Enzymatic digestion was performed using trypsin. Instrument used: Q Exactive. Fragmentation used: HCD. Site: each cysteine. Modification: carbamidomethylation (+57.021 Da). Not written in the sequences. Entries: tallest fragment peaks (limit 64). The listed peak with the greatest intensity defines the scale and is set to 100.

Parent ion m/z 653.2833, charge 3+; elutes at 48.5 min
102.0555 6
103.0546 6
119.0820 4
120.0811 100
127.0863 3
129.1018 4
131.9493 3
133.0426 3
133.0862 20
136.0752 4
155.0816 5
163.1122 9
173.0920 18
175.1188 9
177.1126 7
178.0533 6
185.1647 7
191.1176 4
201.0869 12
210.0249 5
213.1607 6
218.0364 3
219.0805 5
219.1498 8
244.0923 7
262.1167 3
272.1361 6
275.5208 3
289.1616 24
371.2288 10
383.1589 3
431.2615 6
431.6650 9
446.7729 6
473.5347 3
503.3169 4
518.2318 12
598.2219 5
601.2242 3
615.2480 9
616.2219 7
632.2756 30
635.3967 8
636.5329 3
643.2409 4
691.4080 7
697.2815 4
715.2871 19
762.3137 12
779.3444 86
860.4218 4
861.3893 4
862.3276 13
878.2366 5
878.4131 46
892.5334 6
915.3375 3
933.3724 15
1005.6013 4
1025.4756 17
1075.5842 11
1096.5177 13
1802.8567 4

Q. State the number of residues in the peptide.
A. 17 residues long.

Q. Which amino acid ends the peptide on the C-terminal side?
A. R, that is, arginine.

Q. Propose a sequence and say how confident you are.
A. AEDQGDVM(+15.99)AFVFNNDNR 99%

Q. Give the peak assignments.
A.
ion	m/z
Imm-E	102.0555
Imm-F	120.0811
a2	173.0920
y1	175.1188
b2	201.0869
M(+15.99)A internal	219.0805
DQ internal	244.0923
FN internal	262.1167
y2-NH3	272.1361
y2	289.1616
y4	518.2318
y5-NH3	615.2480
b6	616.2219
y5	632.2756
b7-H2O	697.2815
b7	715.2871
y6-NH3	762.3137
y6	779.3444
y7-NH3	861.3893
b8	862.3276
y7	878.4131
y8	1025.4756
y9	1096.5177

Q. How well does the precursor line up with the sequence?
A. The m/z calculates to 653.2830, so the error is +0.4 ppm.

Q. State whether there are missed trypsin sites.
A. No, none.